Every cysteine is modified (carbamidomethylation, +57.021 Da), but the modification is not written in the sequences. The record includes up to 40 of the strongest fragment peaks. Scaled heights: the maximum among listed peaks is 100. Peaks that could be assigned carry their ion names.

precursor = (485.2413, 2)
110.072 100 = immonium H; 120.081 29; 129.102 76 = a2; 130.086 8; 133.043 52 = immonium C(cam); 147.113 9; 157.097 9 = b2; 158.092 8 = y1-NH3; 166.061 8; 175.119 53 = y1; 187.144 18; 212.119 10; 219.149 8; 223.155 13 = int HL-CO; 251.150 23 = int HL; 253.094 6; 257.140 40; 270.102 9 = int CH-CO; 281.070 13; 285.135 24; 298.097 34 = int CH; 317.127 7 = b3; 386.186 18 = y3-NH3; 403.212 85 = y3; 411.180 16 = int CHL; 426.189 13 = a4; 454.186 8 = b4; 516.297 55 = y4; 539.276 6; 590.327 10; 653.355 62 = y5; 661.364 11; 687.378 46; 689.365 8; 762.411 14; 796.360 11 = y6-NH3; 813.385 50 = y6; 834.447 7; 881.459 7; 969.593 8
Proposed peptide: GVCHLPMR
Posterior probability: 99%
Lower-ranked matches: nothing close
Calculated mass: 968.4684 Da
Matched intensity: 71%
Bonds covered: 5 of 7
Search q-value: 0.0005

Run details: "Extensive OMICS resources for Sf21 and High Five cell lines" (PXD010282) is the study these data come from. Species listed for the study: Spodoptera frugiperda and Trichoplusia ni. Conditions of this sample: strain: Sf21; material: cells; extract: tryptic peptides, high pH reversed-phase prefractionated; method: MaxQuant Andromeda peak list, HCD FTMS. The peptides result from digestion with trypsin. Multiply charged fragments may be listed at their singly charged m/z, since the data were charge-deconvoluted.